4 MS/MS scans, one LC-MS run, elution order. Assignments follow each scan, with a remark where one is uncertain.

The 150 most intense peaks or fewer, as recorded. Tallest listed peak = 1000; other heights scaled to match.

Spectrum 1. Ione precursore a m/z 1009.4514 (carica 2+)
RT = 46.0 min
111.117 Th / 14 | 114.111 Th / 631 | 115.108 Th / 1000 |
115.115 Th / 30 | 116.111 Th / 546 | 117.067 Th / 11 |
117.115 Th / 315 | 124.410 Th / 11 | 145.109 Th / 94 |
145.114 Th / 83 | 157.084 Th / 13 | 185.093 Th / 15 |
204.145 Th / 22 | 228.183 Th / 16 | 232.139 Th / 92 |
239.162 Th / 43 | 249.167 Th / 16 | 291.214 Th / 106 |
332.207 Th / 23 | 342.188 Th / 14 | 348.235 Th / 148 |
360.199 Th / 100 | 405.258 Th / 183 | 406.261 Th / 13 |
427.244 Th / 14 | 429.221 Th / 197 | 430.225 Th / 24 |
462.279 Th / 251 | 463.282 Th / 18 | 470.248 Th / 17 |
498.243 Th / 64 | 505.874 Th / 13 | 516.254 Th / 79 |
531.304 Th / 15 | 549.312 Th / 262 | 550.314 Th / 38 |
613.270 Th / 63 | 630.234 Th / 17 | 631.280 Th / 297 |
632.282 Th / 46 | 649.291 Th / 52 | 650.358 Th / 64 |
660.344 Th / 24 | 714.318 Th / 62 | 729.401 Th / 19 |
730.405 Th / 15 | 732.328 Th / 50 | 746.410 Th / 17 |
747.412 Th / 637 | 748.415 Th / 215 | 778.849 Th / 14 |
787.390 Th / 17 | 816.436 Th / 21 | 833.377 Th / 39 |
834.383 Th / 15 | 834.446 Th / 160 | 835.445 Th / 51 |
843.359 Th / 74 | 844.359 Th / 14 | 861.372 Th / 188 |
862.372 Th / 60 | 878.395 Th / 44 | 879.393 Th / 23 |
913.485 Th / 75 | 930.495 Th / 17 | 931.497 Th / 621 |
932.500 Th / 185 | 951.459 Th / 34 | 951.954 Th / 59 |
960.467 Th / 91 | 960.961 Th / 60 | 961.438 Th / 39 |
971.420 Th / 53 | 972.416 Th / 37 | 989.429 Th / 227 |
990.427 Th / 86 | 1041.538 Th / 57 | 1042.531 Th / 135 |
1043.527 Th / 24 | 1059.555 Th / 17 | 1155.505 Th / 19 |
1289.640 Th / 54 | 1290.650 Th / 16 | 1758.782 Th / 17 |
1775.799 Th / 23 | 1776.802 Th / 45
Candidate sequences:
- [iTRAQ4plex]-SQS[Phospho]SDTEQPSPTSGGGK[iTRAQ4plex] | toss-up, 60%
- [iTRAQ4plex]-SQSS[Phospho]DTEQPSPTSGGGK[iTRAQ4plex] | long shot, 30%
- [iTRAQ4plex]-SQSSDT[Phospho]EQPSPTSGGGK[iTRAQ4plex] | long shot, 10%
Protein: Eukaryotic translation initiation factor 4B (Eif4b, Q8BGD9); Precursor neutral mass: 2016.888 Da
Assigned peaks (first sequence): reporter ion 114.111; reporter ion 115.108; reporter ion 115.115; reporter ion 116.111; reporter ion 117.115; whole tag 145.109; PS internal 185.093; a1 204.145; b1 232.139; y1 291.214; a2 332.207; b2-18 342.188; y2 348.235; b2 360.199; y3 405.258; y3 M+1 406.261; b3-98 429.221; b3-98 M+1 430.225; y4 462.279; y4 M+1 463.282; b4-98 516.254; y5-18 531.304; y5 549.312; y5 M+1 550.314; b5-98 631.280; b5-98 M+1 632.282; y6 650.358; y7-18 729.401; y7-18 M+1 730.405; b6-98 732.328; y7 747.412; y7 M+1 748.415; y8-18 816.436; y8 834.446; y8 M+1 835.445; b7-98 861.372; b7-98 M+1 862.372; y9-18 913.485; y9 931.497; y9 M+1 932.500; precursor-98^2 960.467; precursor-98^2 M+1 960.961; b8-98 989.429; b8-98 M+1 990.427; y10-18 1041.538; y10-17 1042.531; y10-17 M+1 1043.527; y10 1059.555; y12 1289.640; y12 M+1 1290.650

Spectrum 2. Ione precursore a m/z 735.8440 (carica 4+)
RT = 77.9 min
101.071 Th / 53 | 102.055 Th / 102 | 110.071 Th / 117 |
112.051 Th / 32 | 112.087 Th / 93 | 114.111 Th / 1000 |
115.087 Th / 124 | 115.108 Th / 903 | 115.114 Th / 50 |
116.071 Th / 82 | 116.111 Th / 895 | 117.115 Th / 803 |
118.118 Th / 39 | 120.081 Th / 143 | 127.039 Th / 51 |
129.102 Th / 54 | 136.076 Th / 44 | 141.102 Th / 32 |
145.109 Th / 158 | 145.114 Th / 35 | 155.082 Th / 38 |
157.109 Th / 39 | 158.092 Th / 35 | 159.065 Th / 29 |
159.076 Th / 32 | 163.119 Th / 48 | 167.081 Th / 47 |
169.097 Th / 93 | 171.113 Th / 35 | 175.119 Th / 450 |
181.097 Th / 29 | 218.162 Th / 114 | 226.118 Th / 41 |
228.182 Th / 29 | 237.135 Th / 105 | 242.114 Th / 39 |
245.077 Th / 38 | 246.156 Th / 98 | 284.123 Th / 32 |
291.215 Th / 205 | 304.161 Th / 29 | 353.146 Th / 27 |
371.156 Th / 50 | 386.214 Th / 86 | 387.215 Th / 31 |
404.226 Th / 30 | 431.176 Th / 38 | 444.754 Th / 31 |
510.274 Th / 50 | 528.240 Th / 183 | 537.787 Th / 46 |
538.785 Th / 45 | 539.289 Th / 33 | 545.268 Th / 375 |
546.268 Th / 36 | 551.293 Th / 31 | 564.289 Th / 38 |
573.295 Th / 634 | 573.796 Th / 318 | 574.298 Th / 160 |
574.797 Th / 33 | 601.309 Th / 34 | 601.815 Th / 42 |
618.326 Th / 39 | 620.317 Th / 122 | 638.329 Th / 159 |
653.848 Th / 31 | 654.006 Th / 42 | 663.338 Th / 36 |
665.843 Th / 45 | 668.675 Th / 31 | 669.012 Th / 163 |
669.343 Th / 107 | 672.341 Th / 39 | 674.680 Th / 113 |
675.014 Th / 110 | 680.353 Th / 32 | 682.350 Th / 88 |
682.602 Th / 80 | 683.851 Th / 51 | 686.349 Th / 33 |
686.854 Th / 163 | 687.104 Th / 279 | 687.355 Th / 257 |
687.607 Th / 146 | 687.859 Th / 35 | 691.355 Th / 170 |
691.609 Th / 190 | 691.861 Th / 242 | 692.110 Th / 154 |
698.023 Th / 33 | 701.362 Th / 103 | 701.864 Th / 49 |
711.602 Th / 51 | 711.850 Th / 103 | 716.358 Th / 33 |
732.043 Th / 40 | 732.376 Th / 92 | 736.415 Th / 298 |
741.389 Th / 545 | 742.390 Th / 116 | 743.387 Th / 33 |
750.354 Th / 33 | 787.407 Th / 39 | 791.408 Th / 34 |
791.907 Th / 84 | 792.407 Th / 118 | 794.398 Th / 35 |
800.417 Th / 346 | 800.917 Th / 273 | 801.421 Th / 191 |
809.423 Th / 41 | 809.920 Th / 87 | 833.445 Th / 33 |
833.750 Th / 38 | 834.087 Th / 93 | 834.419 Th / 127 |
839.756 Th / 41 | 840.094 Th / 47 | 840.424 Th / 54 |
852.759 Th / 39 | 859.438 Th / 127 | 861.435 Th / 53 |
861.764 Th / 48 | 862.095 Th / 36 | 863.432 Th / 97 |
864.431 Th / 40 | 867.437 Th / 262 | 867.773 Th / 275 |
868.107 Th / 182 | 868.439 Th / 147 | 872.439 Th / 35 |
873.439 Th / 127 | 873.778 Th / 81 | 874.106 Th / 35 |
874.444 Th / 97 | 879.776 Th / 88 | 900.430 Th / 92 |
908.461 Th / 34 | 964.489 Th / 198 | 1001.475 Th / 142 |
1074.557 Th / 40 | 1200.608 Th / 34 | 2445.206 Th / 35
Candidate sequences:
- [iTRAQ4plex]-TGTFSPQRGS[Phospho]PTPSPRPGS[Phospho]PVPGSER | likely, 80%
- [iTRAQ4plex]-TGTFSPQRGS[Phospho]PTPS[Phospho]PRPGSPVPGSER | long shot, 10%
Protein: GAS2-like protein 1 (Gas2l1, Q8JZP9); Precursor neutral mass: 2939.347 Da
Assigned peaks (first sequence): Q immonium 101.071; E immonium 102.055; R-17 immonium 112.087; reporter ion 114.111; reporter ion 115.108; reporter ion 115.114; reporter ion 116.111; reporter ion 117.115; reporter ion M+1 118.118; F immonium 120.081; whole tag 145.109; PG internal 155.082; y1-18 157.109; y1-17 158.092; GT internal 159.076; y1 175.119; a1 218.162; PQ internal 226.118; PGS internal 242.114; b1 246.156; y2 304.161; PGSE internal 371.156; b3-18 386.214; b3-18 M+1 387.215; b3 404.226; b8^2 510.274; y5-17 528.240; y5 545.268; y5 M+1 546.268; b4 551.293; b10-98^2 573.295; b10-98^2 M+1 573.796; b10-98^2 M+2 574.298; b10-98^2 M+3 574.797; b5-18 620.317; b5 638.329; b12-98^2 672.341; y14-98^2 701.362; y14-98^2 M+1 701.864; y7 741.389; y7 M+1 742.390; y7 M+2 743.387; y14^2 750.354; y16-98^2 800.417; y16-98^2 M+1 800.917; y16-98^2 M+2 801.421; b7 863.432; b7 M+1 864.431; y9-98 867.437; y9-98 M+1 868.439; y10-98 964.489

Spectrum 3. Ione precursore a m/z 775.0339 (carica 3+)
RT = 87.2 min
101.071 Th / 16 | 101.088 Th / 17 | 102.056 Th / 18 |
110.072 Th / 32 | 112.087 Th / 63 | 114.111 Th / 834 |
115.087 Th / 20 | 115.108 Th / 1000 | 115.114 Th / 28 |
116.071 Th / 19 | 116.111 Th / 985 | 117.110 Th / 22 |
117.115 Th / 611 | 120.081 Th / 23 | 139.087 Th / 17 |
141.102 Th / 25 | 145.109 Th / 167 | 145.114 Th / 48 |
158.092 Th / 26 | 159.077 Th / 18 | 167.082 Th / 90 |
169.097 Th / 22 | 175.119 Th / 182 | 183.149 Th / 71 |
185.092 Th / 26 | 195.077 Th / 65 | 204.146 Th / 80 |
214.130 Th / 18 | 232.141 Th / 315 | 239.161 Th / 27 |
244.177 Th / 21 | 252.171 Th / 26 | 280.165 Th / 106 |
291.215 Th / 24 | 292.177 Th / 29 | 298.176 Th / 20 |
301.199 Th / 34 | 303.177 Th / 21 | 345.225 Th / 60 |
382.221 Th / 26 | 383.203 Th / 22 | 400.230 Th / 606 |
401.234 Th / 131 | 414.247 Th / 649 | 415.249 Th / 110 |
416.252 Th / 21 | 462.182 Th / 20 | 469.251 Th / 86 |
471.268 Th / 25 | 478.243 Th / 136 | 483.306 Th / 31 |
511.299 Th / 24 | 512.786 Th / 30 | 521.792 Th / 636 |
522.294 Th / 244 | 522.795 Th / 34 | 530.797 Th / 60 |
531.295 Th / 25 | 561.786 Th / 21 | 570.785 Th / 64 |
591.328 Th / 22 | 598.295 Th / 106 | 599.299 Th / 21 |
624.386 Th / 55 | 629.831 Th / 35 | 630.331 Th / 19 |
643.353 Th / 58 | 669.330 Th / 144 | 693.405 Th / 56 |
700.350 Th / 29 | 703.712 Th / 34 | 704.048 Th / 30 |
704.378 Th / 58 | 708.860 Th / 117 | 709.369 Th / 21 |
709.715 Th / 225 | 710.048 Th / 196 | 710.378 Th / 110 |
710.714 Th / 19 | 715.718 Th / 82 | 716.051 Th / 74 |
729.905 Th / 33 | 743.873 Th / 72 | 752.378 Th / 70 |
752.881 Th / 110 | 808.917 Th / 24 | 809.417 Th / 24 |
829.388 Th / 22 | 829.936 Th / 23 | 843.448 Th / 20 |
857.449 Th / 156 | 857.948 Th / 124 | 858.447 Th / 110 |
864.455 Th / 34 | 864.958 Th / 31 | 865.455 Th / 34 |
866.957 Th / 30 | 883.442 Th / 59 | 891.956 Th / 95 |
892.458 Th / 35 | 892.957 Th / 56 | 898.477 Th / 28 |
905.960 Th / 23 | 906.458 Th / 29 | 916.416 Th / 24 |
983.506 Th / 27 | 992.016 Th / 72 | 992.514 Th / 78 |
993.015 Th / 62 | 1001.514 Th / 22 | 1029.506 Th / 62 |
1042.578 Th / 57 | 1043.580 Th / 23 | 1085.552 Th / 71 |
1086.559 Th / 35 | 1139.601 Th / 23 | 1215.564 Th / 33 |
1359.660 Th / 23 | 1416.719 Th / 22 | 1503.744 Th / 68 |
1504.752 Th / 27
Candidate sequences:
- [iTRAQ4plex]-SLS[Phospho]PLSGTTDTK[iTRAQ4plex]AES[Phospho]PAGR | near certain, 98%
Protein: Apoptotic chromatin condensation inducer in the nucleus (Acin1, Q9JIX8); Precursor neutral mass: 2322.080 Da
Assigned peaks: E immonium 102.056; R-17 immonium 112.087; reporter ion 114.111; reporter ion 115.108; reporter ion 115.114; reporter ion 116.111; reporter ion 117.110; reporter ion 117.115; PA-28 internal 141.102; whole tag 145.109; y1-17 158.092; GT internal 159.077; PA internal 169.097; y1 175.119; a1 204.146; y2-18 214.130; b1 232.141; PLS-18 internal 280.165; PLS internal 298.176; y3 303.177; b2 345.225; y4-18 382.221; y4-17 383.203; y4 400.230; y4 M+1 401.234; b3-98 414.247; b3-98 M+1 415.249; b3-98 M+2 416.252; y5-98 469.251; y8-98^2 471.268; b4-98 511.299; y9-98^2 521.792; y9-98^2 M+1 522.294; y9-98^2 M+2 522.795; y9^2 570.785; y6-98 598.295; y6-98 M+1 599.299; b5-98 624.386; y11-98^2 629.831; y11-98^2 M+1 630.331; y7-98 669.330; y13-98^2 708.860; b12-98^2 729.905; y14-98^2 752.378; y14-98^2 M+1 752.881; y15-98^2 808.917; y15-98^2 M+1 809.417; y16-98^2 857.449; y16-98^2 M+1 857.948; y16-98^2 M+2 858.447; y9-98 1042.578; y9-98 M+1 1043.580; b10-98 1085.552; b10-98 M+1 1086.559; y13-98 1416.719; y14-98 1503.744; y14-98 M+1 1504.752

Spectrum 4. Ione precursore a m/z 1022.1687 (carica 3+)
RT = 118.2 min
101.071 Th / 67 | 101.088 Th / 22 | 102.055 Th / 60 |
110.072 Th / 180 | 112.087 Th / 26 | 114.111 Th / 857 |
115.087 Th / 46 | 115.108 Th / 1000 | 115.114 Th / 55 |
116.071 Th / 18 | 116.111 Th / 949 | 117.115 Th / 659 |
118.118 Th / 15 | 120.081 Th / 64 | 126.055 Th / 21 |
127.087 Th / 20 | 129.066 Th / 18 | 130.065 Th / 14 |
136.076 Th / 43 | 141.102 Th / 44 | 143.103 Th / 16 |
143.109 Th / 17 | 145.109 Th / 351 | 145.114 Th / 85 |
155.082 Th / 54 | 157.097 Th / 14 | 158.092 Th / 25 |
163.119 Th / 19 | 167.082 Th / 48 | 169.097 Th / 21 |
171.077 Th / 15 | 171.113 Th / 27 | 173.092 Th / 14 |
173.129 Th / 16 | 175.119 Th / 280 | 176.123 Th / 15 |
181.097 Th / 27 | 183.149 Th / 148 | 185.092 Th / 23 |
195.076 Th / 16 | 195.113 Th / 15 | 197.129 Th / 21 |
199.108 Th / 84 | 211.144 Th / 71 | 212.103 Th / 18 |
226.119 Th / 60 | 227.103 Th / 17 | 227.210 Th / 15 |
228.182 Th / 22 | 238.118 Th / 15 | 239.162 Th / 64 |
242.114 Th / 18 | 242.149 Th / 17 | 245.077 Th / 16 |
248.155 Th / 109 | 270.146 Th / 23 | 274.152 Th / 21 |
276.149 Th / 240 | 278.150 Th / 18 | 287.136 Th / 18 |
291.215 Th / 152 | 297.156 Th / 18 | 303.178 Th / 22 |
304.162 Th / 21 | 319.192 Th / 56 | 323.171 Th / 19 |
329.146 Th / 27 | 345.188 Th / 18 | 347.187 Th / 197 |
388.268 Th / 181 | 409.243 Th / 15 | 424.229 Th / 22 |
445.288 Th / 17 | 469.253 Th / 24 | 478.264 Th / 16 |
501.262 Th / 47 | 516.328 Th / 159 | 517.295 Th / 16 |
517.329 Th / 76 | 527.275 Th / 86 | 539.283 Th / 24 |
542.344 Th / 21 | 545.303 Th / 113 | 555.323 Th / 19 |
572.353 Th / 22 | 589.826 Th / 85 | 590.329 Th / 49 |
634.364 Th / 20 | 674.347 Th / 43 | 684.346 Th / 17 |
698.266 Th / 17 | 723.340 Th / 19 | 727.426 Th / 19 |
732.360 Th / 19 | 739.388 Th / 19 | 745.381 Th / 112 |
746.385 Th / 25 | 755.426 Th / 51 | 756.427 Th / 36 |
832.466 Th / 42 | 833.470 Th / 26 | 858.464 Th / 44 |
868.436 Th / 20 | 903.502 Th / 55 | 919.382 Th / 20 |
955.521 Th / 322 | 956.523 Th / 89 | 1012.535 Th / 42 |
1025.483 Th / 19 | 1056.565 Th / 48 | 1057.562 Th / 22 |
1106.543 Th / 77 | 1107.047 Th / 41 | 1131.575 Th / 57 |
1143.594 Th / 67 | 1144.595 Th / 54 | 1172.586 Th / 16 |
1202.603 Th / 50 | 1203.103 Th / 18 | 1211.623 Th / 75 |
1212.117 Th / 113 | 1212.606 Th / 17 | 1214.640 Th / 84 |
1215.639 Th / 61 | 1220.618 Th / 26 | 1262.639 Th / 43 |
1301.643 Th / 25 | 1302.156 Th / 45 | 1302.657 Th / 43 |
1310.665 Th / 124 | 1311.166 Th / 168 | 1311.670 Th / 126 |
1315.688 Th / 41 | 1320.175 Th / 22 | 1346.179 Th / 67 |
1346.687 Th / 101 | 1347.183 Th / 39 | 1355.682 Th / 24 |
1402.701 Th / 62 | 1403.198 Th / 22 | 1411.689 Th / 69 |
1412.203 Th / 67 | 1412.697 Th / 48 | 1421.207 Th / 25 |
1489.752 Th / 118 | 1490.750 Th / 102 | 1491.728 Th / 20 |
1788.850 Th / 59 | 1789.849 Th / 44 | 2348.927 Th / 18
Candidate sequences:
- [iTRAQ4plex]-MAPTPIPTRS[Phospho]PSDSSTASTPIAEQIER | very likely, 95%
Protein: Drebrin (Dbn1, Q9QXS6); Precursor neutral mass: 3063.484 Da
Assigned peaks: Q immonium 101.071; E immonium 102.055; R-17 immonium 112.087; reporter ion 114.111; reporter ion 115.108; reporter ion 115.114; reporter ion 116.111; reporter ion 117.115; reporter ion M+1 118.118; AP-28 internal 141.102; whole tag 145.109; TA-18 internal 155.082; PS-28 internal 157.097; y1-17 158.092; PS-18 internal 167.082; AP internal 169.097; PT-28 internal 171.113; TA internal 173.092; y1 175.119; y1 M+1 176.123; PT-18 internal 181.097; PI-28 internal 183.149; PS internal 185.092; PT internal 199.108; PI internal 211.144; QI internal 242.149; a1 248.155; APT internal 270.146; b1 276.149; y2-17 287.136; y2 304.162; a2 319.192; AEQ internal 329.146; b2 347.187; PTPI internal 409.243; y8-18^2 469.253; y8^2 478.264; b4-18 527.275; PIAEQ internal 539.283; y4 545.303; b9^2 555.323; b10-98^2 589.826; b10-98^2 M+1 590.329; y5 674.347; a6 727.426; b13-98^2 739.388; y6 745.381; y6 M+1 746.385; b6 755.426; b6 M+1 756.427; y7 858.464; y8 955.521; y8 M+1 956.523; y9 1056.565; y9 M+1 1057.562; y21-98^2 1106.543; y21-98^2 M+1 1107.047; y10 1143.594; y10 M+1 1144.595; b23-98^2 1211.623; b23-98^2 M+1 1212.117; y11 1214.640; y11 M+1 1215.639; y25-98^2 1310.665; y25-98^2 M+1 1311.166; y25-98^2 M+2 1311.670; y12 1315.688; y26-98^2 1346.179; y26-98^2 M+1 1346.687; y26-98^2 M+2 1347.183; b11-18 1355.682; y13 1402.701; y14 1489.752; y14 M+1 1490.750; y17 1788.850; y17 M+1 1789.849

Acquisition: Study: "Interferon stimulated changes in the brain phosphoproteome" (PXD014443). Derived from Mus musculus. Conditions of this sample: material: primary astrocytes; extract: singly phosphorylated peptides; fraction: 2. Digestion was done with trypsin. Acquisition was done on Q Exactive.